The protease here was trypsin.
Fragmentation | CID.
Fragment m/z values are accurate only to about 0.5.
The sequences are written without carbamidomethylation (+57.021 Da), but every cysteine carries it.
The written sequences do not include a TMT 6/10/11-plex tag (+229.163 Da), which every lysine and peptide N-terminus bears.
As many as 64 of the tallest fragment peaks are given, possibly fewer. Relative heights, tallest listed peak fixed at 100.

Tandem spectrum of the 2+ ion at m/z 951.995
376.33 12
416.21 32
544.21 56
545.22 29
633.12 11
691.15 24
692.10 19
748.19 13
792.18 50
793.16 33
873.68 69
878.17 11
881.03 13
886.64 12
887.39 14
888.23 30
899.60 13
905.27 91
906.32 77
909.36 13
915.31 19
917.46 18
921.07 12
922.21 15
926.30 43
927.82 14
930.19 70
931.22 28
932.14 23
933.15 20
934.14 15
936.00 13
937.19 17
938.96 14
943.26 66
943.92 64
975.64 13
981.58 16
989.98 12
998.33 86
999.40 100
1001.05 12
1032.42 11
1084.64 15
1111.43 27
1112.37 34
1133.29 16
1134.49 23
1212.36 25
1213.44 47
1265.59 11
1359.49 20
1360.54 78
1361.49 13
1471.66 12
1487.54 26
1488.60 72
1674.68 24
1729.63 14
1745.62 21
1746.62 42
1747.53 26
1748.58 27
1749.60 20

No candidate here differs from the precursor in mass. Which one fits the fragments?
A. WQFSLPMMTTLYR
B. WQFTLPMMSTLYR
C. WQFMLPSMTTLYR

Option B.

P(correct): 99%
Matched peaks: 416.21 -> b1; 544.21 -> b2; 691.15 -> b3; 792.18 -> b4; 887.39 -> b5-H2O; 888.23 -> b5-NH3; 905.27 -> b5; 943.26 -> precursor-H2O++; 943.92 -> precursor-NH3++; 998.33 -> y8; 1111.43 -> y9; 1133.29 -> b7; 1212.36 -> y10; 1359.49 -> y11; 1487.54 -> y12